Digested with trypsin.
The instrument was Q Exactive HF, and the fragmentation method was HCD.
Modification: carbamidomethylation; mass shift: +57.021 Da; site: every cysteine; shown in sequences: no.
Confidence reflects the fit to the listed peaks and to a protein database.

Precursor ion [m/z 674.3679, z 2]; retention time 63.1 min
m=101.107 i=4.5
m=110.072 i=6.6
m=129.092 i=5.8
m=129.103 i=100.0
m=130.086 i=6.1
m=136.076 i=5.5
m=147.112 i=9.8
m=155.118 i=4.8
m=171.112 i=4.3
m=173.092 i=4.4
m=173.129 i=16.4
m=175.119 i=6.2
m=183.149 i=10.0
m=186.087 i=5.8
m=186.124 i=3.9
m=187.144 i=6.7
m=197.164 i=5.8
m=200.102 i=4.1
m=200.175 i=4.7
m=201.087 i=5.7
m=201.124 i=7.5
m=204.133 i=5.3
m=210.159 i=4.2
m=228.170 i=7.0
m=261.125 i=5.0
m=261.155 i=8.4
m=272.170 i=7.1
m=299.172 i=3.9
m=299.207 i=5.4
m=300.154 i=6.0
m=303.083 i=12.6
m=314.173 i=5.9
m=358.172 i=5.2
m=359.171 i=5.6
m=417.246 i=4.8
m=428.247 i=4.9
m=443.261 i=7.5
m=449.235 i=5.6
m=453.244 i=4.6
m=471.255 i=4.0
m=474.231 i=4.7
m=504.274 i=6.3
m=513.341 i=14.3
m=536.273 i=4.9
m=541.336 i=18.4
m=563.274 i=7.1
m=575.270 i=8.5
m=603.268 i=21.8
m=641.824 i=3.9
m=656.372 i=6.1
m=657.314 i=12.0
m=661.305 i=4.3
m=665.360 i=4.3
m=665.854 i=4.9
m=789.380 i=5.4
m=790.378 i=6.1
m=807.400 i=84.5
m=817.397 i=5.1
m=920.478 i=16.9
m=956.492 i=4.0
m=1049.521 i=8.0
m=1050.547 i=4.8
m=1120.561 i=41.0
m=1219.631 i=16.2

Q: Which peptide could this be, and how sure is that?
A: {"KVAEIPFNSTNK": "very strong"}

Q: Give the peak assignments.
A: 101.107: a1, 129.103: y1-H2O, 130.086: y1-NH3, 147.112: y1, 171.112: internal-VA, 173.092: internal-AE-CO, 200.175: a2, 201.087: internal-AE, 210.159: b2-H2O, 228.170: b2, 261.155: y2, 299.207: b3, 300.154: internal-VAE, 314.173: internal-AEI, 359.171: internal-PFN, 428.247: b4, 449.235: y4, 513.341: a5, 541.336: b5, 563.274: y5, 665.360: precursor-H2O^2, 665.854: precursor-NH3^2, 789.380: y7-H2O, 790.378: y7-NH3, 807.400: y7, 920.478: y8, 1049.521: y9, 1120.561: y10, 1219.631: y11